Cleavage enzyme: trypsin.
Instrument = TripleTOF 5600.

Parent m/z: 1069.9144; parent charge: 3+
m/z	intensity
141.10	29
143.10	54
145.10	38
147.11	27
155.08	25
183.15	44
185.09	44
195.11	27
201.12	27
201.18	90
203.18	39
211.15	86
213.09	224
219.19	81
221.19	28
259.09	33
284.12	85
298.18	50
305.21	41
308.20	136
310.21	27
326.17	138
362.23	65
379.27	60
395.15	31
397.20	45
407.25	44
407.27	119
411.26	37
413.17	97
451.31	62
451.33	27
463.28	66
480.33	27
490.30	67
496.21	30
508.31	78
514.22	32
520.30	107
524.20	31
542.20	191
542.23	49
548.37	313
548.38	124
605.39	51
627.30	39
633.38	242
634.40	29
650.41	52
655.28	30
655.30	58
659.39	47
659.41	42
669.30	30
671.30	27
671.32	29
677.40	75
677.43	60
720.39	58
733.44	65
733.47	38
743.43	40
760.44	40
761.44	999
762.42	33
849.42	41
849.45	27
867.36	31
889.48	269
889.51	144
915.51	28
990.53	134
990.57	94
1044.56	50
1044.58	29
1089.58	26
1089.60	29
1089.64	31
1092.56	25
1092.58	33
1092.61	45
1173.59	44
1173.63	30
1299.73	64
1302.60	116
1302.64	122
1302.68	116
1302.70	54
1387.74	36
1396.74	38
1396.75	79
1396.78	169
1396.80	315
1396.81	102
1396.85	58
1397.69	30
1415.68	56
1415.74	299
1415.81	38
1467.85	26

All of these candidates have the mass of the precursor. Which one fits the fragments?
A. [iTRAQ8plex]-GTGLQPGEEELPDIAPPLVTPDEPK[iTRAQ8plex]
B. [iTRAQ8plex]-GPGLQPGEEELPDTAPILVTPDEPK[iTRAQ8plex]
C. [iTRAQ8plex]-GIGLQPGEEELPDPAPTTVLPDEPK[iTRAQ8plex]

A

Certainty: high
Interpreted peaks:
mz,ion
155.08,PG internal
185.09,PD-28 internal
201.12,VT internal
213.09,PD internal
259.09,EE internal
305.21,cleaved tag
310.21,PLV internal
362.23,b1
397.20,PDIA internal
451.31,y1
463.28,b2
508.31,PPLVT internal
520.30,b3
542.20,PGEEE internal
548.37,y2
605.39,a4
633.38,b4
659.41,y3-18
677.40,y3
733.44,a5
743.43,b5-18
761.44,b5
889.48,y5
915.51,b7
990.53,y6
1044.56,b8
1089.60,y7
1173.59,b9
1299.73,y9
1302.64,b10
1396.80,y10
1397.69,b11-18
1415.74,b11
1467.85,y11